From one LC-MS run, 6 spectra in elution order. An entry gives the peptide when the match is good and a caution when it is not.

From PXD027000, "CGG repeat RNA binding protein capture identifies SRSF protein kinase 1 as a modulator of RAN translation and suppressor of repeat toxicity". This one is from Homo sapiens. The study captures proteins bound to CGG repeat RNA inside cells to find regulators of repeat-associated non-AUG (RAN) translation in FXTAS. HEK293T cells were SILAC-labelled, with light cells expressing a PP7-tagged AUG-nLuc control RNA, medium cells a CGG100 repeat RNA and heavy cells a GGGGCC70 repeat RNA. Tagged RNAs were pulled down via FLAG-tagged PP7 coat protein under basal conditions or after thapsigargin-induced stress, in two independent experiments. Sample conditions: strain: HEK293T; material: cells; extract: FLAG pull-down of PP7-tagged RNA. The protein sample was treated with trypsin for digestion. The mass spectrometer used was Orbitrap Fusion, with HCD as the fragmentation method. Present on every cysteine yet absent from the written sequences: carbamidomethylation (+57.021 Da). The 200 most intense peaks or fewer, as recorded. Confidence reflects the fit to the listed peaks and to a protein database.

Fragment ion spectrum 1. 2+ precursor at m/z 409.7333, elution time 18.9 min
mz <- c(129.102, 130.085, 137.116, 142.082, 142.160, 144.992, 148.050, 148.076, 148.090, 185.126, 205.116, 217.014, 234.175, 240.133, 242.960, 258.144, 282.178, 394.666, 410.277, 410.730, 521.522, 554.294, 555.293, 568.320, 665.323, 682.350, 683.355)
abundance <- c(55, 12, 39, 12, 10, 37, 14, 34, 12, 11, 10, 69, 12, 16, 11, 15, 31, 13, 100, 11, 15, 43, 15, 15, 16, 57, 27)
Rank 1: K[Label:13C(6)15N(2)]QGSQPR[Label:13C(6)15N(4)], probability 0.99
Elemental formula: C20[13C]12H57N7[15N]6O11
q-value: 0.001
Organism: Homo sapiens
Order taken from the database: G3-S4
Annotated peaks:
m/z 682.350: y6
m/z 554.294: y5
m/z 282.178: y2
m/z 683.355: y6 isotope
m/z 665.323: y6-17
m/z 240.133: y4-18^2+
m/z 555.293: y5 isotope
m/z 185.126: y1
m/z 205.116: b4^2+

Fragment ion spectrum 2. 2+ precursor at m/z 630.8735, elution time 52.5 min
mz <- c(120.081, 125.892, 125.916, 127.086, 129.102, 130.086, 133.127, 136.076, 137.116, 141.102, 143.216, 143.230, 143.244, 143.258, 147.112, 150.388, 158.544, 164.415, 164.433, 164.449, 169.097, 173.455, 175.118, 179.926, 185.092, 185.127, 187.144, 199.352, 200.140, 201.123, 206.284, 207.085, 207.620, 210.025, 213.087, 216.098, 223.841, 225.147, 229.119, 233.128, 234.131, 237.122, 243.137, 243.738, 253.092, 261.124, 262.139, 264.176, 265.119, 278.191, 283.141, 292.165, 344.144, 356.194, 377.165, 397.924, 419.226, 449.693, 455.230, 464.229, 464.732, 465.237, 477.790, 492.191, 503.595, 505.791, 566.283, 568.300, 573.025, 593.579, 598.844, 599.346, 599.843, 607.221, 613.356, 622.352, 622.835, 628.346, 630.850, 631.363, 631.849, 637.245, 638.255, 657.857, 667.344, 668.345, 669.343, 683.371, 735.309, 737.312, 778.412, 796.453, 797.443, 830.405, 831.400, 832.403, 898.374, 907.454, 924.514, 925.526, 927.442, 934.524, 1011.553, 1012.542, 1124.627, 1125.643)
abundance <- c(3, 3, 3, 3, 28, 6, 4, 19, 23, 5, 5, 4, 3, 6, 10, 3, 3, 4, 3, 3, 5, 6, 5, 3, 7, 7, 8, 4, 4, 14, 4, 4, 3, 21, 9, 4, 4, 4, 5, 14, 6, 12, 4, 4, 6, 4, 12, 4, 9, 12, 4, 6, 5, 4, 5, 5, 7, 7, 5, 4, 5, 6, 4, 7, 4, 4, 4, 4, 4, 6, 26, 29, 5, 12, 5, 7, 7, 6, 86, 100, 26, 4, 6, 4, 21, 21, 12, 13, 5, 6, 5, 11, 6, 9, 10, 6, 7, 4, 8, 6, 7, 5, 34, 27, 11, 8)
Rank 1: K[Label:13C(6)15N(2)]LSQLQVEAAR[Label:13C(6)15N(4)], probability 0.85
Elemental formula: C41[13C]12H95N11[15N]6O17
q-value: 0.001
Organism: Homo sapiens
Order taken from the database: Q6-A10
Annotated peaks:
m/z 1011.553: y9
m/z 683.371: y6
m/z 796.453: y7
m/z 1124.627: y10
m/z 924.514: y8
m/z 185.127: y1

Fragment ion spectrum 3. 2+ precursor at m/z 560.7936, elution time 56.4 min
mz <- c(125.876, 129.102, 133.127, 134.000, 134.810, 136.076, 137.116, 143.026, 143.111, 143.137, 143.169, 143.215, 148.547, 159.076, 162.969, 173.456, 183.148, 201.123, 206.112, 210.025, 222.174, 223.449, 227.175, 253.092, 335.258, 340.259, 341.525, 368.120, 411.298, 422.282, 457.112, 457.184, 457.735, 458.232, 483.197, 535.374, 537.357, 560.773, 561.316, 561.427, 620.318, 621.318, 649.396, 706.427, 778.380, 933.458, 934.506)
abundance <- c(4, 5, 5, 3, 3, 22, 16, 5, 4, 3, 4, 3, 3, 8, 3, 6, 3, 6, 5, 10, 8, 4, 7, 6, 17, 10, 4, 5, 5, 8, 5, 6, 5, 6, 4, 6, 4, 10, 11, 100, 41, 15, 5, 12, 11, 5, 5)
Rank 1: DANNGNLQLR[Label:13C(6)], probability 0.80
Annotated peaks:
m/z 706.427: y6
m/z 159.076: a2
m/z 422.282: y3
m/z 535.374: y4
m/z 649.396: y5
m/z 934.506: y8

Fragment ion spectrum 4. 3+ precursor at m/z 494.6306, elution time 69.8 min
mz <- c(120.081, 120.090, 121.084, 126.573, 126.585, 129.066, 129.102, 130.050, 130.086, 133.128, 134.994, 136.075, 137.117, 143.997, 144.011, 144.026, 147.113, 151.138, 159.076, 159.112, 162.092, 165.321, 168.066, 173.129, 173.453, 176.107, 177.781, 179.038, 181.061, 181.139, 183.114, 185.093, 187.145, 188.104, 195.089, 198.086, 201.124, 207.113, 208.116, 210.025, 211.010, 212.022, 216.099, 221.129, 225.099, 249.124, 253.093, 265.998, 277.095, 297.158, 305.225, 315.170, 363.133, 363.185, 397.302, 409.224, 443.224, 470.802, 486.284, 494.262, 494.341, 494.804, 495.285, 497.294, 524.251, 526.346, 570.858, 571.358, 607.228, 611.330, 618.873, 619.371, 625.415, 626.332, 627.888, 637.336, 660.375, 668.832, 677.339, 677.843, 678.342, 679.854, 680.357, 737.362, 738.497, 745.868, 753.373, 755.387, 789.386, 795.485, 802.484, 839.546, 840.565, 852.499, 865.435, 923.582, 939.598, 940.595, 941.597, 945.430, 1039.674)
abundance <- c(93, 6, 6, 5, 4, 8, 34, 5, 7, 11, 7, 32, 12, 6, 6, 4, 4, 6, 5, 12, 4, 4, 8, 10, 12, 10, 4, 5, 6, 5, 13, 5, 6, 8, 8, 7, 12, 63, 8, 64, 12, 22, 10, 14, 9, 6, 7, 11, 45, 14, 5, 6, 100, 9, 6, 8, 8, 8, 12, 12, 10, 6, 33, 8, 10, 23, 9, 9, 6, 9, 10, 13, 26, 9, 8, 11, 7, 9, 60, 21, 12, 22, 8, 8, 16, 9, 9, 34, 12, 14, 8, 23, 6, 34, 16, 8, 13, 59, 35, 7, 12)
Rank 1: AGVNTVTTLVENK[Label:2H(4)]K[Label:2H(4)], probability 0.99
Elemental formula: C63H104[2H]8N18O22
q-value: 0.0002
Organism: Homo sapiens
Order taken from the database: A1-G2, N12-K13
Annotated peaks:
m/z 940.595: y8
m/z 941.597: y8 isotope
m/z 625.415: y5
m/z 526.346: y4
m/z 839.546: y7
m/z 738.497: y6
m/z 619.371: y11-17^2+
m/z 1039.674: y9
m/z 133.128: y1-18
m/z 618.873: y11-18^2+
m/z 570.858: y10^2+
m/z 571.358: y10^2+ isotope
m/z 129.066: b2
m/z 627.888: y11^2+
m/z 443.224: b5
m/z 470.802: y8^2+
m/z 397.302: y3
m/z 151.138: y1

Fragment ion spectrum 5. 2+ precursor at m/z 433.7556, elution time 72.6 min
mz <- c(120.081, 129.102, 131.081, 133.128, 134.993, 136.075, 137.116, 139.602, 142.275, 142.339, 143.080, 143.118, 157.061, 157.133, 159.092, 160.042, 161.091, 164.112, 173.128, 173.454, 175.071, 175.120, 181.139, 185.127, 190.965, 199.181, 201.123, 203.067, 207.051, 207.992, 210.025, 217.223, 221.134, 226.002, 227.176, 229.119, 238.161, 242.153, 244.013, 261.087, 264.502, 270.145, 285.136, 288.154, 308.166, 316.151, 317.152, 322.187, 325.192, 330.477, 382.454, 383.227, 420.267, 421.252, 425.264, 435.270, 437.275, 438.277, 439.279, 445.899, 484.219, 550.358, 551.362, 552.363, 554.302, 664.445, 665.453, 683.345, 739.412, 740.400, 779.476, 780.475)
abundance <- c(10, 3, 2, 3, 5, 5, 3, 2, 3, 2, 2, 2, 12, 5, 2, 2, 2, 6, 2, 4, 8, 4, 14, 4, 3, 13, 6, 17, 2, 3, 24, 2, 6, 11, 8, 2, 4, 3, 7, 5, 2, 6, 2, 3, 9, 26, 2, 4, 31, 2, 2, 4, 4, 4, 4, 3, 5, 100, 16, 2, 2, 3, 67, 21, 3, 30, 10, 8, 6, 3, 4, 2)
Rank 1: SDLLLSGR[Label:13C(6)], probability 0.99
Elemental formula: C30[13C]6H65N11O13
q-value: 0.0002
Organism: Homo sapiens
Order taken from the database: none
Annotated peaks:
m/z 438.277: y4
m/z 551.362: y5
m/z 325.192: y3
m/z 664.445: y6
m/z 316.151: b3
m/z 552.363: y5 isotope
m/z 203.067: b2
m/z 439.279: y4 isotope
m/z 181.139: y1
m/z 199.181: int LL-28
m/z 665.453: y6 isotope
m/z 308.166: y3-17
m/z 227.176: int LL
m/z 175.071: a2
m/z 201.123: int LS
m/z 164.112: y1-17
m/z 221.134: y2-17
m/z 421.252: y4-17
m/z 420.267: y4-18
m/z 779.476: y7
m/z 238.161: y2
m/z 288.154: a3
m/z 780.475: y7 isotope
m/z 229.119: int DL
m/z 317.152: b3 isotope
m/z 173.128: int LS-28

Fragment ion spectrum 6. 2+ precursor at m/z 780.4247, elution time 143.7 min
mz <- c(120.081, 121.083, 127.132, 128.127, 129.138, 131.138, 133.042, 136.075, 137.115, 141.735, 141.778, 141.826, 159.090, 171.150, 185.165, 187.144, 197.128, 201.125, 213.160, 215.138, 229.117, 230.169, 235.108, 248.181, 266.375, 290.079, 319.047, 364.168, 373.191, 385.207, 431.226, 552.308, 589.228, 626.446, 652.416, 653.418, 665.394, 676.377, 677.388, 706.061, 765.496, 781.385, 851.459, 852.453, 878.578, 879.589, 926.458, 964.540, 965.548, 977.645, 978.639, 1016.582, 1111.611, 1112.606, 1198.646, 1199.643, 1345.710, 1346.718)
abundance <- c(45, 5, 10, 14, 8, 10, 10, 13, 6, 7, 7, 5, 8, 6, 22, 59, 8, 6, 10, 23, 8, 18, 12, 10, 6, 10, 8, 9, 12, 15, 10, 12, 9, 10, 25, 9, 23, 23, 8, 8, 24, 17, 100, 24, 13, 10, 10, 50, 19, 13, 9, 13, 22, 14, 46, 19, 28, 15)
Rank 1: TLFSFLGEIEELR[Label:13C(6)], probability 0.99
Elemental formula: C66[13C]6H112N16O22
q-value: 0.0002
Organism: Homo sapiens
Order taken from the database: T1-L2, G7-E8, E10-R13
Annotated peaks:
m/z 851.459: y7
m/z 187.144: a2
m/z 964.540: y8
m/z 1198.646: y10
m/z 120.081: immonium F
m/z 1345.710: y11
m/z 215.138: b2
m/z 665.394: y5
m/z 1111.611: y9
m/z 1199.643: y10 isotope
m/z 965.548: y8 isotope
m/z 1346.718: y11 isotope
m/z 1112.606: y9 isotope
m/z 552.308: y4
m/z 235.108: int FS
m/z 431.226: b4-18
m/z 197.128: b2-18
m/z 121.083: immonium F isotope